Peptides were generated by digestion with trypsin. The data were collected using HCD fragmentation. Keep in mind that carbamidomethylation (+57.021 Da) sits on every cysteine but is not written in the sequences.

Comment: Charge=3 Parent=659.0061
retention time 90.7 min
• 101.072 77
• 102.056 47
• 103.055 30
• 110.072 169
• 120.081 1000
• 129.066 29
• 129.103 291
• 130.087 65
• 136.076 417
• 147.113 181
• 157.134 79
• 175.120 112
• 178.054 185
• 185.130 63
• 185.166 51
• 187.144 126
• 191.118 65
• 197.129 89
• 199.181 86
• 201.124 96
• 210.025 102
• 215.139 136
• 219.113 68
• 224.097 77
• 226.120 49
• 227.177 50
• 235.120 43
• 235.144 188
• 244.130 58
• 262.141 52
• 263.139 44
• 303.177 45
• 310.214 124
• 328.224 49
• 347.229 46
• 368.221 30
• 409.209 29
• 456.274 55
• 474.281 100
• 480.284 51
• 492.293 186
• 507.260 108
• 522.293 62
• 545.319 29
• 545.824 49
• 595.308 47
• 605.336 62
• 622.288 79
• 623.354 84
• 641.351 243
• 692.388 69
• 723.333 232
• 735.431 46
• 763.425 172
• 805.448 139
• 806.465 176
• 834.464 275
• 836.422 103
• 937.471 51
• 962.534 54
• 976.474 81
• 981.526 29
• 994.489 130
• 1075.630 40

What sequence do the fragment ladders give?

The 3+ precursor ion, m/z 659.0061, has neutral mass 1973.996 Da.

y-ion series, C-terminus onward, starting at 19.018 (water plus a proton):
y1 147.113: +128.095 = K
y3 347.229: +200.116 = a gap that fits L/I + S, or T + V (order open)
y4 507.260: +160.031 = C(+57.02)
y5 622.288: +115.028 = D
y6 723.333: +101.045 = T
y7 836.422: +113.089 = L/I
y8 937.471: +101.049 = T
y9 994.489: +57.018 = G
Taking the last y ion from MH+ leaves 980.51 = an unread stretch

b series read N-terminus first; origin at a proton (1.007):
b 545.319: +544.312 = an unread stretch
b 692.388: +147.069 = F
b 763.425: +71.037 = A
b 834.464: +71.039 = A
b 981.526: +147.062 = F

So far the sequence reads {544.312}FAAFGTLTDC{200.116}K, with masses in place of the unread parts. Each L may be isoleucine.

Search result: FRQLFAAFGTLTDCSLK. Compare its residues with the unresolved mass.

- FRQL: calculated 544.312, observed 544.312
- SL: calculated 200.116, observed 200.116
Calculated mass 1974.003 Da; observed 1973.996 Da.

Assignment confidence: 99%
Ion assignments: 101.07: immonium Q; 120.08: immonium F; 129.10: y1-18; 130.09: y1-17; 147.11: y1; 347.23: y3; 507.26: y4; 545.32: b4; 622.29: y5; 692.39: b5; 723.33: y6; 735.43: a6; 763.43: b6; 806.47: a7; 834.46: b7; 836.42: y7; 937.47: y8; 976.47: y9-18; 981.53: b8; 994.49: y9